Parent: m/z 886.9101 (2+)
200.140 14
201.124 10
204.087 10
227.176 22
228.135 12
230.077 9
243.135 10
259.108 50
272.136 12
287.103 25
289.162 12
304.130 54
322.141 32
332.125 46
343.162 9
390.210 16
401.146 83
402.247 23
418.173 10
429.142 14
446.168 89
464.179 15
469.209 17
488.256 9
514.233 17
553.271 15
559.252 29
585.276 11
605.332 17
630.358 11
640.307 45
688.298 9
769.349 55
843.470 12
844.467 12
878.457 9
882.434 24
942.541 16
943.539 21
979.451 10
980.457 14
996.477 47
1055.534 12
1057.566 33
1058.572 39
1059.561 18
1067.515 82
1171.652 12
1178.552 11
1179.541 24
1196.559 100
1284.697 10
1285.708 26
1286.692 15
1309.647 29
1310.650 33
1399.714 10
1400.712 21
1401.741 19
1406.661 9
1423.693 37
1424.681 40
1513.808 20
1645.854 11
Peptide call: E[Carbamidomethyl]YNIEANIESYTNR [low, 60%]; [Carbamidomethyl]-EYNIEANIESYTNR [very low, 5%]
These differ only in where the modification sits.
Peak identities under the best match:
200.14,NI-CO internal
228.14,NI internal
243.14,IE internal
272.14,y(2)-NH3
289.16,y(2)
322.14,a(2)
332.13,b(2)-H2O
390.21,y(3)
446.17,b(3)-H2O
464.18,b(3)
553.27,y(4)
559.25,b(4)-H2O
640.31,y(5)
688.30,b(5)-H2O
769.35,y(6)
882.43,y(7)
979.45,y(8)-NH3
996.48,y(8)
1067.52,y(9)
1178.55,y(10)-H2O
1179.54,y(10)-NH3
1196.56,y(10)
1309.65,y(11)
1310.65,y(11) isotope
1406.66,y(12)-NH3
1423.69,y(12)

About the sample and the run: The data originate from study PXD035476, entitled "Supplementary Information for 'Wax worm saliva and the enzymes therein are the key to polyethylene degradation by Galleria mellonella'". The origin of the sample is Galleria mellonella. The study asks whether wax worm (Galleria mellonella larva) saliva and its enzymes oxidize and depolymerize polyethylene. Saliva proteins were profiled by shotgun proteomics, and fractions from size exclusion and ion exchange chromatography were analysed to narrow down candidate oxidases. The sample: material: saliva; time: larva; medium: beeswax. For digestion, trypsin was used. Data acquired on Q Exactive HF.